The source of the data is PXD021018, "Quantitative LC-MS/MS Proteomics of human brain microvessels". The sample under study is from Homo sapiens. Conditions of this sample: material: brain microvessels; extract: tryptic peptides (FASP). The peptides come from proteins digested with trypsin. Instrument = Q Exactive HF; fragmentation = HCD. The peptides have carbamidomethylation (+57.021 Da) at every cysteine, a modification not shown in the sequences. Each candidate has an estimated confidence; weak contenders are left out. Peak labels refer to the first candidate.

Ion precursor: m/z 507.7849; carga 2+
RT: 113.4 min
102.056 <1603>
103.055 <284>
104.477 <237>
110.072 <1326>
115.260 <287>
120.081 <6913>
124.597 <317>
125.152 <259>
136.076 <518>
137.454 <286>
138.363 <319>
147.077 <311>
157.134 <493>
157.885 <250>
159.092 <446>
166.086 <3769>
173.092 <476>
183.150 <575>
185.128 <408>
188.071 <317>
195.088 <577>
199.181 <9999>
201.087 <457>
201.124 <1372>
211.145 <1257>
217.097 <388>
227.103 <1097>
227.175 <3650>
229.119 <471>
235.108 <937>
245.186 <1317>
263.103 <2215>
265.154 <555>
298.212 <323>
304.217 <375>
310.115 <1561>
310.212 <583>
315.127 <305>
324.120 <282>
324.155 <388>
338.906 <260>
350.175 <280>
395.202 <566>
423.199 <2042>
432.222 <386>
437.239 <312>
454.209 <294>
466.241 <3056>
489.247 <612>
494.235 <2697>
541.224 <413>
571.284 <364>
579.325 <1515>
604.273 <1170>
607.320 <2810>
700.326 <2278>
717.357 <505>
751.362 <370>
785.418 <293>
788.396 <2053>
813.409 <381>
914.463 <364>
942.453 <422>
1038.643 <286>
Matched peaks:
m/z 432.222: y(3) +HLY
m/z 489.247: y(4) +G
m/z 604.273: y(5) +D
m/z 717.357: y(6) +L
m/z 788.396: y(7) +A
m/z 227.175: b(2) +LL
m/z 298.212: b(3) +A
m/z 350.175: y(6)-18^2+
m/z 199.181: a(2)
m/z 310.115: internal-DGH
m/z 423.199: internal-LDGH
m/z 110.072: immonium H
m/z 136.076: immonium Y
Possible peptides: {"LLALDGHLY": "99%"}
Modified residues: none
Molecular formula: C48H75N11O13
Monoisotopic mass: 1013.5546 Da
Cleavages seen: 5 of 8
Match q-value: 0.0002
Protein match: Kelch repeat and BTB domain-containing protein 11 (KBTBD11, O94819)
Taxon: Homo sapiens
Observed mass: 1013.555 Da
Order taken from the database: H7-Y9